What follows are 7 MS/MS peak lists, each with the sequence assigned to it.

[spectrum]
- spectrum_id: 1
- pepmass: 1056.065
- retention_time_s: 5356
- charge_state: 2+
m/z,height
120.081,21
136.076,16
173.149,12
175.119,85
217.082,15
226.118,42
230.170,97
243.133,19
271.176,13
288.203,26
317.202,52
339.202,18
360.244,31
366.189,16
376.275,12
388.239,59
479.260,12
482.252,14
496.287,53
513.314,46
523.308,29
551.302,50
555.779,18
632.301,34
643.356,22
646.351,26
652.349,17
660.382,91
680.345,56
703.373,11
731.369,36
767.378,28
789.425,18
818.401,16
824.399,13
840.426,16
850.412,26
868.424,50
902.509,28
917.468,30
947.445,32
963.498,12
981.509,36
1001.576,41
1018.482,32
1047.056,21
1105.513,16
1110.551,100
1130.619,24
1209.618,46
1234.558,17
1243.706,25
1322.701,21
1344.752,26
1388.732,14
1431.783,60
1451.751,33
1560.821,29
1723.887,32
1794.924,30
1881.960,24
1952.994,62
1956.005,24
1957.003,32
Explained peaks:
120.08  F immonium
136.08  Y immonium
175.12  y1
217.08  int(ES)
226.12  int(PQ)
230.17  whole tag
243.13  int(LE)
271.18  y2-NH3
288.20  y2
317.20  b1
339.20  int(PQI)
360.24  a2
388.24  b2
496.29  y4-NH3
513.31  y4
523.31  a3
551.30  b3
643.36  y5-NH3
652.35  a4
660.38  y5
680.35  b4
767.38  b5
789.43  y6
840.43  a6
850.41  b6-H2O
868.42  b6
902.51  y7
963.50  b7-H2O
981.51  b7
1001.58  y8
1047.06  parent-H2O(2+)
1110.55  b8
1130.62  y9
1209.62  b9
1243.71  y10
1322.70  b10
1344.75  y11
1431.78  y12
1451.75  b11
1560.82  y13
1723.89  y14
1794.92  y15
Sequence: [TMT6plex]-SAYESTLEVLEFPQIR
Confidence: 99%
Modified residues: a TMT 6/10/11-plex tag on the N-terminus | Calculated mass: 2110.1149 Da | Matched intensity: 76% | Backbone bonds with an ion: 14 of 15

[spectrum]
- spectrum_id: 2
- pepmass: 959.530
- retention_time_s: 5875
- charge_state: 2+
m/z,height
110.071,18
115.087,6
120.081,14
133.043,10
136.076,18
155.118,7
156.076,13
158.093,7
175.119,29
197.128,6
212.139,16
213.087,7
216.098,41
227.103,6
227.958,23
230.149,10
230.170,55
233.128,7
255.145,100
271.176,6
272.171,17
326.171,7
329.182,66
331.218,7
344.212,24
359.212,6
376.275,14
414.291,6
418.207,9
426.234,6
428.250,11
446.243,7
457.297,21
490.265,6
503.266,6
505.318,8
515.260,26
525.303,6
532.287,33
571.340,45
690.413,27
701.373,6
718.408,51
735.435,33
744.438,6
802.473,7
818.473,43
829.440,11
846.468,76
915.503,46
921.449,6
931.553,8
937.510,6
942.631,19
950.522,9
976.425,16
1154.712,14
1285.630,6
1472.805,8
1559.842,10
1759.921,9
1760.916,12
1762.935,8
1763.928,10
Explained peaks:
133.04  C(cam) immonium
158.09  y1-NH3
175.12  y1
230.17  whole tag
271.18  y2-NH3
331.22  a1
359.21  b1
446.24  b2
503.27  b3
942.63  y8
950.52  parent-H2O(2+)
976.43  b7
1154.71  y10
1285.63  b10-H2O
1472.81  y13
1559.84  y14
Sequence: [TMT6plex]-ESGTC[Carbamidomethyl]PDLLTLLTLR
Confidence: 90%
Modified residues: a TMT 6/10/11-plex tag on the N-terminus and carbamidomethylation on C5 | Calculated mass: 1917.0444 Da | Matched intensity: 18% | Backbone bonds with an ion: 6 of 14

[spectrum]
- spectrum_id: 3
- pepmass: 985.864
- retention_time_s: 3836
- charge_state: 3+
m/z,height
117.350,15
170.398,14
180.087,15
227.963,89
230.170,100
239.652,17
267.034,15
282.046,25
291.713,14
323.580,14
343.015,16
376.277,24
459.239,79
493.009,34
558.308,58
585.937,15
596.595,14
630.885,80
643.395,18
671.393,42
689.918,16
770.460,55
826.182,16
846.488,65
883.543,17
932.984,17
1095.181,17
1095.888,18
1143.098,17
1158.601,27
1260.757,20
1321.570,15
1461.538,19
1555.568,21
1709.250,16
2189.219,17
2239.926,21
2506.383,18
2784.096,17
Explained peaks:
230.17  whole tag
376.28  y1
459.24  b2
558.31  b3
630.89  y8(2+)
643.40  a4
671.39  b4
770.46  b5
846.49  y6
883.54  b6
1143.10  y17(2+)
1158.60  b8
1260.76  y8
Sequence: [TMT6plex]-NDVIVLC[Carbamidomethyl]DTYSADGK[TMT6plex]PTASNK[TMT6plex]
Confidence: 90%
Modified residues: a TMT 6/10/11-plex tag on the N-terminus, carbamidomethylation on C7, a TMT 6/10/11-plex tag on K15 and a TMT 6/10/11-plex tag on K21 | Calculated mass: 2954.5628 Da | Matched intensity: 54% | Backbone bonds with an ion: 9 of 20 | Species: Drosophila melanogaster

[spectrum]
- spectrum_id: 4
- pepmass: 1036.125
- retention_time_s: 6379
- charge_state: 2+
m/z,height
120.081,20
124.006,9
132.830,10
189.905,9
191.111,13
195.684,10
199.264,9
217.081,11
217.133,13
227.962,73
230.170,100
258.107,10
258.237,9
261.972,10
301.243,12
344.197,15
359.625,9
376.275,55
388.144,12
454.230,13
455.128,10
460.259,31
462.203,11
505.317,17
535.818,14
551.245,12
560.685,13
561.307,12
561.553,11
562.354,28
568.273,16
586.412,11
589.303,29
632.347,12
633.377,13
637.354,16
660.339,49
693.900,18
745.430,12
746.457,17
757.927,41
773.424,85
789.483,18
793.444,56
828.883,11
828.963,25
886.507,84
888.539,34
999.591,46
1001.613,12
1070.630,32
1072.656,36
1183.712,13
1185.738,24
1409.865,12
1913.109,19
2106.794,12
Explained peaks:
230.17  whole tag
258.11  int(QE)
376.28  y1
460.26  b2
505.32  y2
561.31  a3
589.30  b3
632.35  a4
633.38  y3
660.34  b4
745.43  a5
746.46  y4
773.42  b5
886.51  b6
888.54  y6
999.59  b7
1001.61  y7
1070.63  b8
1072.66  y8
1183.71  b9
1185.74  y9
Sequence: [TMT6plex]-TEEALLIALAALQEK[TMT6plex]
Confidence: 99%
Modified residues: a TMT 6/10/11-plex tag on the N-terminus and a TMT 6/10/11-plex tag on K15 | Calculated mass: 2070.2342 Da | Matched intensity: 54% | Backbone bonds with an ion: 12 of 14 | Species: Drosophila melanogaster

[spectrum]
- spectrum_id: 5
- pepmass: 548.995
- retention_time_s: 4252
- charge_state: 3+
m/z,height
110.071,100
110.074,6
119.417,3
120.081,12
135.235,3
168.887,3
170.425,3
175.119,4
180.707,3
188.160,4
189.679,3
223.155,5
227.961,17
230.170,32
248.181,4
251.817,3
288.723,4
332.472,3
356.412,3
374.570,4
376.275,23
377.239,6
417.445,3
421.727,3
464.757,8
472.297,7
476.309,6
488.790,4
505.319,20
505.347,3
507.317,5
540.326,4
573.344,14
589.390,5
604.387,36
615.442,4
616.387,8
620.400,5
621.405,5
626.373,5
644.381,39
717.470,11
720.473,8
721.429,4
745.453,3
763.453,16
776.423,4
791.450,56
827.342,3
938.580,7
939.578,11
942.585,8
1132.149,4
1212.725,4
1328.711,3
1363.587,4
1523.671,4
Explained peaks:
110.07  H immonium
120.08  F immonium
230.17  whole tag
376.28  y1
464.76  b6(2+)
472.30  b2
505.32  y2
573.34  b3
604.39  y3
616.39  a4
626.37  b4-H2O
644.38  b4
717.47  y4
763.45  a5
791.45  b5
Sequence: [TMT6plex]-LETAFHIVEK[TMT6plex]
Confidence: 99%
Modified residues: a TMT 6/10/11-plex tag on the N-terminus and a TMT 6/10/11-plex tag on K10 | Calculated mass: 1643.9652 Da | Matched intensity: 66% | Backbone bonds with an ion: 8 of 9 | Species: Drosophila melanogaster

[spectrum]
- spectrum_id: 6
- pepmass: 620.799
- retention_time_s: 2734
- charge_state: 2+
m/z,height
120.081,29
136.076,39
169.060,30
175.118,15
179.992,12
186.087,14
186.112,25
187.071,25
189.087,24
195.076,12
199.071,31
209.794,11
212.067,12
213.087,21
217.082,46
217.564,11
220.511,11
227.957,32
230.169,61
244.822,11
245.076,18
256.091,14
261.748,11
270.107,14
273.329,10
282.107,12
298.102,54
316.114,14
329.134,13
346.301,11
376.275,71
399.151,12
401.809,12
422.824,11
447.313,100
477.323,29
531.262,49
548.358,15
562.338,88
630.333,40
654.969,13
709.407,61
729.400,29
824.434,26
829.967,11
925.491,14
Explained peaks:
120.08  F immonium
169.06  b2-H2O
187.07  b2
189.09  int(SE-CO)
199.07  int(SE-H2O)
217.08  int(SE)
230.17  whole tag
298.10  b3-H2O
316.11  b3
376.28  y1
399.15  b4-H2O
447.31  y2
562.34  y3
709.41  y4
824.43  y5
Sequence: [Acetyl]-GSETDFDAK[TMT6plex]
Confidence: 99%
Modified residues: acetylation on the N-terminus and a TMT 6/10/11-plex tag on K9 | Calculated mass: 1239.5822 Da | Matched intensity: 55% | Backbone bonds with an ion: 7 of 8

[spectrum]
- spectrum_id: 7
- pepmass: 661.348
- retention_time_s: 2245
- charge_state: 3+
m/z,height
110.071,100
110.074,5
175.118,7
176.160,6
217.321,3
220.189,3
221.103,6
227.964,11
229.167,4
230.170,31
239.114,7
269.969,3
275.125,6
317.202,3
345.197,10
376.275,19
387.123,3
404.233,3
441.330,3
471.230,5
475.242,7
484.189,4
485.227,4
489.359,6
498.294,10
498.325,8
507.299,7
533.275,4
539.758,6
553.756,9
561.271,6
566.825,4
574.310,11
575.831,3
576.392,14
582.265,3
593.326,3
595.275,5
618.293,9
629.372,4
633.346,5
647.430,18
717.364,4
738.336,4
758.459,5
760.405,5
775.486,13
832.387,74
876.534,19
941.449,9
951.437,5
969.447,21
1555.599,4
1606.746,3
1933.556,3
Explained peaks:
110.07  H immonium
221.10  int(HT-H2O)
230.17  whole tag
239.11  int(HT)
275.13  int(HH)
317.20  a1
345.20  b1
376.28  y1
404.23  a2
485.23  b7(2+)
489.36  y2
498.29  y7-H2O(2+)
507.30  y7(2+)
533.28  a3
553.76  b8(2+)
561.27  b3
566.83  y8-H2O(2+)
575.83  y8(2+)
576.39  y3
595.28  b9-H2O(2+)
618.29  b4
633.35  y9(2+)
647.43  y4
717.36  b5
738.34  b12-H2O(2+)
758.46  y5-NH3
775.49  y5
832.39  b6
876.53  y6
941.45  a7
951.44  b7-H2O
969.45  b7
Sequence: [TMT6plex]-DSEGVDHHTQASLK[TMT6plex]
Confidence: 99%
Modified residues: a TMT 6/10/11-plex tag on the N-terminus and a TMT 6/10/11-plex tag on K14 | Calculated mass: 1981.0271 Da | Matched intensity: 79% | Backbone bonds with an ion: 12 of 13 | Species: Drosophila melanogaster

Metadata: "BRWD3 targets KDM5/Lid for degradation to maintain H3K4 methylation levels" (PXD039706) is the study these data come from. Sample from Drosophila melanogaster. Conditions of this sample: material: embryos; time: 18-24 h after egg laying; extract: anti-HA immunoprecipitation; mixed conditions: BRWD3-HA IP and Oregon-R control IP, 3 replicates each. Protease used: trypsin. Acquisition: HCD on Orbitrap Fusion.